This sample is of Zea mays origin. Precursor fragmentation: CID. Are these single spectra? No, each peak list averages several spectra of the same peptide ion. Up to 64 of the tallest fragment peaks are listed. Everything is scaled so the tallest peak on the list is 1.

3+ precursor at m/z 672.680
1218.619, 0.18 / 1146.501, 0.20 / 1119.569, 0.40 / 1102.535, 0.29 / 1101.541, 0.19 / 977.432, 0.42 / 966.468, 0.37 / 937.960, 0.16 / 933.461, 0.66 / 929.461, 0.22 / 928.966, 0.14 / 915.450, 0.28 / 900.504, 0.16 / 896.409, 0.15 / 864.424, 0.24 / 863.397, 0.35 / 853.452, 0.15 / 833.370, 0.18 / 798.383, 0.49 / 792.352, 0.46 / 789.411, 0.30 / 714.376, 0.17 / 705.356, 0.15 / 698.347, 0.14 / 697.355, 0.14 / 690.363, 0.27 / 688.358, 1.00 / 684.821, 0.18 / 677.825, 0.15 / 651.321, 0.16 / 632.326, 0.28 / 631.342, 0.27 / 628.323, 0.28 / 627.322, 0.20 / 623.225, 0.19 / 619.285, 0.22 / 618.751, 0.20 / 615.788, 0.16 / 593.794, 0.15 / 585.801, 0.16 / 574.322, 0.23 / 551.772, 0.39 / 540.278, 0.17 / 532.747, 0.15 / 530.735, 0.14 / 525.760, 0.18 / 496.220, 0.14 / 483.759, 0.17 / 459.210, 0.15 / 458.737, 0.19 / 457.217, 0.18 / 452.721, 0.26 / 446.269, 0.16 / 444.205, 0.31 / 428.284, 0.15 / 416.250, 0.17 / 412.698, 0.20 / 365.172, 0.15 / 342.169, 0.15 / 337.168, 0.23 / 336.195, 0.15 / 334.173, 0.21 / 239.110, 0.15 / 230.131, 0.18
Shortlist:
#1 AAQAGYHVVSVSGTGGQLSAR [99%]
Elemental formula: C85H138N28O29
Monoisotopic mass: 2015.0185 Da
Intensity explained: 45%
Peak assignments: {"446.269": "y4", "574.322": "y5", "631.342": "y6", "688.358": "y7", "789.411": "y8", "933.461": "y10", "1119.569": "y12", "1218.619": "y13", "342.169": "b4", "798.383": "b8", "585.801": "b12 2+", "915.450": "y10-H2O", "458.737": "y10-NH3 2+", "1101.541": "y12-H2O", "1102.535": "y12-NH3", "551.772": "y12-NH3 2+", "864.424": "y18-H2O 2+", "928.966": "y19-NH3 2+", "966.468": "b10-H2O", "684.821": "b15-NH3 2+", "336.195": "internal-HVV", "457.217": "internal-GYHV", "929.461": "y19-NH3 2+ isotope"}